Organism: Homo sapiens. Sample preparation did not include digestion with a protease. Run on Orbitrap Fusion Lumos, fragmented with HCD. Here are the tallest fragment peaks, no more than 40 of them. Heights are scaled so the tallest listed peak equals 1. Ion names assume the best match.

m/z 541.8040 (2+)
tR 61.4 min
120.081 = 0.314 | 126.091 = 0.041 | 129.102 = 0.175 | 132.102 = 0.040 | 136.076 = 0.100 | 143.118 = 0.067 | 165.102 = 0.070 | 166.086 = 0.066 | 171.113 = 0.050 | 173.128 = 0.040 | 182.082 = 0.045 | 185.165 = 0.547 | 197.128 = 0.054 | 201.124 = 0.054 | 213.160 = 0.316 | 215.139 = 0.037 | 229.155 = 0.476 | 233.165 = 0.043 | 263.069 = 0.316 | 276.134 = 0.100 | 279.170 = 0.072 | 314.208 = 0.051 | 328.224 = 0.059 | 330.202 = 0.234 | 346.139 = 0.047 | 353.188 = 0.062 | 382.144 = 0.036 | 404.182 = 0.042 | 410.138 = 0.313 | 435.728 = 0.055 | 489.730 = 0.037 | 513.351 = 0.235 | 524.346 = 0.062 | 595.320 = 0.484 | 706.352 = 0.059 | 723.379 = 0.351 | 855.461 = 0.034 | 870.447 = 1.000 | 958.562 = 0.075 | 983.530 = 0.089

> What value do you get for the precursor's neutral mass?
1081.593 Da, from (m/z − 1.00728) × 2.

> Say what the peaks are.
imm. F = 120.08 | imm. Y = 136.08 | int(SI-CO) = 173.13 | y1 = 182.08 | a2 = 185.17 | int(SI) = 201.12 | b2 = 213.16 | int(FQ) = 276.13 | y6-H2O^2 = 353.19 | y7^2 = 435.73 | y5 = 595.32 | y6-NH3 = 706.35 | y6 = 723.38 | y7 = 870.45 | y8 = 983.53

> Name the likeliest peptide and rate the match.
VIFQGSIRY 99%

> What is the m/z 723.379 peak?
The signal at m/z 723.379 corresponds to y6, namely the last 6 residues (QGSIRY), charge 1+.